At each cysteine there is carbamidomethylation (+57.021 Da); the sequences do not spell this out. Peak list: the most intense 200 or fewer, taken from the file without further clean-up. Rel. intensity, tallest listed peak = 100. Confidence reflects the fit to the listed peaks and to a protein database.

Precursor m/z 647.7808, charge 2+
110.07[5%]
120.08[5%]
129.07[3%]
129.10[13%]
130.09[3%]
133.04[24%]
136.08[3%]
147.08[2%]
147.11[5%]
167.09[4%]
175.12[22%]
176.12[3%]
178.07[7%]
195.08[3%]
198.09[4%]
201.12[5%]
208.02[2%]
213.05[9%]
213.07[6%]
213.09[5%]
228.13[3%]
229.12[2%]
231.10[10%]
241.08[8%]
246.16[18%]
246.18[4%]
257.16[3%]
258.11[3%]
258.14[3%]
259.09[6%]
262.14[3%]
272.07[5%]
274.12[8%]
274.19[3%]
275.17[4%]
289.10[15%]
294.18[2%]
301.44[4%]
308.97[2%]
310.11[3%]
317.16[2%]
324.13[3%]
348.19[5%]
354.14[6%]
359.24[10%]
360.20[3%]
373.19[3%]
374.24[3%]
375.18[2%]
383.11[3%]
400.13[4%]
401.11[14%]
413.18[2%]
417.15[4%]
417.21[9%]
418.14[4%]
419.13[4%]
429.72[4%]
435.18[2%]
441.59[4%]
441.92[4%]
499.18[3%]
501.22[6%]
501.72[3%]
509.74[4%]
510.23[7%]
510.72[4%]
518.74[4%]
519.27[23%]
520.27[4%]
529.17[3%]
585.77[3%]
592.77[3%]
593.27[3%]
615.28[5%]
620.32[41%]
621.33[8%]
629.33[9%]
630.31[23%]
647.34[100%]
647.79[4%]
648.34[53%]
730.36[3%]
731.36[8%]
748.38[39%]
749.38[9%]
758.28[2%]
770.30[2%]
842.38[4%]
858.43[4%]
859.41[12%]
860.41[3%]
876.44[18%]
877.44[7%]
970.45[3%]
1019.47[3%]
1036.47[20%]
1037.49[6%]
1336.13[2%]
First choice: EECQQTCLAR
Match probability: 99%
PTMs: only the fixed ones
Theoretical neutral mass: 1293.5442 Da
Backbone bonds with an ion: 8 of 9
Protein match: Uncharacterized protein LOC322379 precursor (tfpil, E7FAB1)
Location: 137-146
Taxon: Danio rerio
Peak assignments:
620.32 → y5
748.38 → y6
133.04 → imm. C(cam)
519.27 → y4
175.12 → y1
1036.47 → y8
246.16 → y2
876.44 → y7
289.10 → CQ internal
401.11 → b3-18
859.41 → y7-17
231.10 → a2
359.24 → y3
749.38 → y6 13C
731.36 → y6-17
241.08 → b2-18
274.12 → CL internal
621.33 → y5 13C
510.23 → y8-17^2+
877.44 → y7 13C
259.09 → b2
429.72 → y7-18^2+
418.14 → ECQ internal
518.74 → y8^2+
419.13 → b3
400.13 → ECQ-18 internal
858.43 → y7-18
509.74 → y8-18^2+
529.17 → b4-18
176.12 → y1 13C
758.28 → b6-18

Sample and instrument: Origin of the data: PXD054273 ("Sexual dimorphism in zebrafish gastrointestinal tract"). Derived from Danio rerio. Label-free proteomics of the zebrafish gastrointestinal tract to identify proteins underlying sexual dimorphism in digestion, absorption and drug metabolism. Experimental condition: material: gastrointestinal tract. The protease here was trypsin. The mass spectrometer used was Q Exactive HF, with HCD as the fragmentation method.